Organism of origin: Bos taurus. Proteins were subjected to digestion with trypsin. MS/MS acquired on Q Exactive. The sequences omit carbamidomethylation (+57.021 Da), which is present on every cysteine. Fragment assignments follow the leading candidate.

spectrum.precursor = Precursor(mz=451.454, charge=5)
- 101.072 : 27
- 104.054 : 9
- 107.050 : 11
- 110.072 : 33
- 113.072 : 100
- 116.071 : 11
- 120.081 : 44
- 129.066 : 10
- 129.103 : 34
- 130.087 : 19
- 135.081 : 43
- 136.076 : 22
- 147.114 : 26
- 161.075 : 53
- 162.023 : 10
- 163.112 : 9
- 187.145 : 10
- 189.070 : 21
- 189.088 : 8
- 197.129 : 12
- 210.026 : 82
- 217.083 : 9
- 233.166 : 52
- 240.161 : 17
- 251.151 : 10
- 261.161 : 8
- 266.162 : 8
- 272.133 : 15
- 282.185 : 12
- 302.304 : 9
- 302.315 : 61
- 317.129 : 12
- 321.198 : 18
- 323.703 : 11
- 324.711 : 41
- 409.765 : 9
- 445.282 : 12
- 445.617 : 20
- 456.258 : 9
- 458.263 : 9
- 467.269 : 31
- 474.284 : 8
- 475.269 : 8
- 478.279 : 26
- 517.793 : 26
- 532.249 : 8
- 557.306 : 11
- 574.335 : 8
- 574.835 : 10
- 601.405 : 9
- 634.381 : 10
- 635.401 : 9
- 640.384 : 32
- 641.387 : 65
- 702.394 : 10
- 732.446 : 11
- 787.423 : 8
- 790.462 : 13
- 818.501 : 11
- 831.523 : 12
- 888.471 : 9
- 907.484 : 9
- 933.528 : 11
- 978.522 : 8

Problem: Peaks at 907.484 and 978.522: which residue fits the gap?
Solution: Observed 71.038, residue mass 71.037, matched to alanine (A).

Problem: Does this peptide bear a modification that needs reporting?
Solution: None to report.

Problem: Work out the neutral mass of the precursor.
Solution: (m/z − 1.00728) × 5 = 2252.234 Da.

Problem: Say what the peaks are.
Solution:
147.11 y1 +K
478.28 y4 +PPH
634.38 y5 +R
818.50 y7 +AL
933.53 y8 +D
467.27 y8^2
517.79 y9^2 +T
574.34 y10^2 +L
189.07 b2 +GM
317.13 b3 +Q
907.48 b8
978.52 b9 +A
129.10 y1-H2O
130.09 y1-NH3
266.16 y2-H2O
458.26 y8-H2O^2
161.08 a2
456.26 internal DALR
101.07 imm Q
104.05 imm M
110.07 imm H
574.84 y10^2 isotope

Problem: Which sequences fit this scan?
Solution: GMQLLHINAQLTDALRPPHK (almost certain)

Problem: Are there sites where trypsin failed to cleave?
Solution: There are none.

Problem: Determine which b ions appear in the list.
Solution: b2, b3, b8 and b9.

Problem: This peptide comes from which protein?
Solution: Gamma-interferon-inducible lysosomal thiol reductase (IFI30, A6QPN6), residues 178 to 197.